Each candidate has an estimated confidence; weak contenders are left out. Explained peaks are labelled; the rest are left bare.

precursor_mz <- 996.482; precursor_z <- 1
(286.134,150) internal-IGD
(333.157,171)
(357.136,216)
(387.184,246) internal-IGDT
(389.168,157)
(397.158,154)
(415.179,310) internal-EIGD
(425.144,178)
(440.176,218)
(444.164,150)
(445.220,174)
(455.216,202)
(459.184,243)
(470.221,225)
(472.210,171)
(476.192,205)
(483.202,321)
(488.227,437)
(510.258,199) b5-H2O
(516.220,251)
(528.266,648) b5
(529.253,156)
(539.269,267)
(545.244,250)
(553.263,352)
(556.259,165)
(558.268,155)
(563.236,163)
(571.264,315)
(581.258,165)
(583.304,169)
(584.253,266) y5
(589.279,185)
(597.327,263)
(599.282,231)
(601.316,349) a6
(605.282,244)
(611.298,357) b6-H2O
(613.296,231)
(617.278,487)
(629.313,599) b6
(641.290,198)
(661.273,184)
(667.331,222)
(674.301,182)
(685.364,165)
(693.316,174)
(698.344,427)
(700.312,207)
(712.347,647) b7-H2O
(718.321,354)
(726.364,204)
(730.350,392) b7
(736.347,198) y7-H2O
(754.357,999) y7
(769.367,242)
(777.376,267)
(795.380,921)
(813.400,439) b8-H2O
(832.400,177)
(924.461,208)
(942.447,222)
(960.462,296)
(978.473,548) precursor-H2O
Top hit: LEIGDTTTF (0.99)
PTMs: none
Chemical formula: C44H69N9O17
Calculated mass: 995.4811 Da
Matched intensity: 35%
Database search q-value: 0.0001
From protein: Ubiquitin-like modifier-activating enzyme 7 (UBA7, P41226)
Stretches of unproven order: L1-E2, I3-G4, T8-F9

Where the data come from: Sample species: Homo sapiens. Sample details: material: pleural effusion cells; clinical group: epithelioid malignant pleural mesothelioma; extract: HLA class I peptides (W6/32 immunoprecipitation). The workflow contained no protease digestion step. The mass spectrometer used for acquisition was Bruker Daltonics timsTOF series.